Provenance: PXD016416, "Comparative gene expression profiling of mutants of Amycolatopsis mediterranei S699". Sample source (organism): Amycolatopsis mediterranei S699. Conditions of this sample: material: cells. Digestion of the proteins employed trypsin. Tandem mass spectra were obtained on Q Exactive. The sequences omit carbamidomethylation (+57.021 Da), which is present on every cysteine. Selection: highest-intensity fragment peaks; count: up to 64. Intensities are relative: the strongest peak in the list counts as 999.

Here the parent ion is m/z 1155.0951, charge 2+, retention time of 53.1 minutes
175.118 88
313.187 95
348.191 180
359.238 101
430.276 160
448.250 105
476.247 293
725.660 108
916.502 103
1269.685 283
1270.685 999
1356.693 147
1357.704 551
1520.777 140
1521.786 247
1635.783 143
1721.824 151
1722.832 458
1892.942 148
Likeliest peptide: ALYAGISNYSPEQTEAALAALR
Posterior probability: 90%
Runners-up: none found
Calculated monoisotopic mass: 2308.1699 Da
Mass error: +2.5 ppm
Cleavages seen: 7 of 21
Observed mass: 2308.176 Da
Order not fixed by the main ion series: A1-Y3, A4-G5, I6-Y9, P11-L18, A20-L21
Identified fragments:
- 175.12: y1
- 348.19: b3
- 359.24: y3
- 430.28: y4
- 448.25: a5
- 476.25: b5
- 1269.69: y12
- 1356.69: y13